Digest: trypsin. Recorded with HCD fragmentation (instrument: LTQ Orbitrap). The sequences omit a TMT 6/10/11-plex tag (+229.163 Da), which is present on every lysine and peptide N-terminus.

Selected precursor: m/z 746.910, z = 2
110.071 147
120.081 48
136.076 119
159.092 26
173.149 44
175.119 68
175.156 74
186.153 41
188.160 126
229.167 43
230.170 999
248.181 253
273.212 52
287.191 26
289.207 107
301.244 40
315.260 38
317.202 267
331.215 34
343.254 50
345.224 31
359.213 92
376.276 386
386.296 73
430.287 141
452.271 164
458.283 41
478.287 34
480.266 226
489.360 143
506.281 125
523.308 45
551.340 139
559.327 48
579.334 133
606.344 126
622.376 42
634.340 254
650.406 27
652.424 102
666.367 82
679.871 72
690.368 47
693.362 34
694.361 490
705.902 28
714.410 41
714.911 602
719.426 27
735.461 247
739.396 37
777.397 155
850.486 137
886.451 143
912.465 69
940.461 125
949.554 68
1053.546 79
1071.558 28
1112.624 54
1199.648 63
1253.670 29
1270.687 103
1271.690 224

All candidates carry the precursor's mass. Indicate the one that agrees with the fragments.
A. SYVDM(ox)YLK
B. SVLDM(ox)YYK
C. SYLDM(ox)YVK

Best fit: A
In terms of matched b and y ions, the counts are 7 for A, 2 for B and 3 for C.

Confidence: firm
Assignments: cleaved tag at 230.170, precursor-CH4SO++ at 714.911, b4 at 694.361, y1 at 376.276, b1 at 317.202, y4-CH4SO at 735.461, b2 at 480.266, a2 at 452.271, b5-CH4SO at 777.397, y2 at 489.360, a3 at 551.340, y5-CH4SO at 850.486, b3 at 579.334, b6-CH4SO at 940.461, imm Y at 136.076, a1 at 289.207, y3 at 652.424, a4 at 666.367, b7-CH4SO at 1053.546, y6-CH4SO at 949.554, y7-CH4SO at 1112.624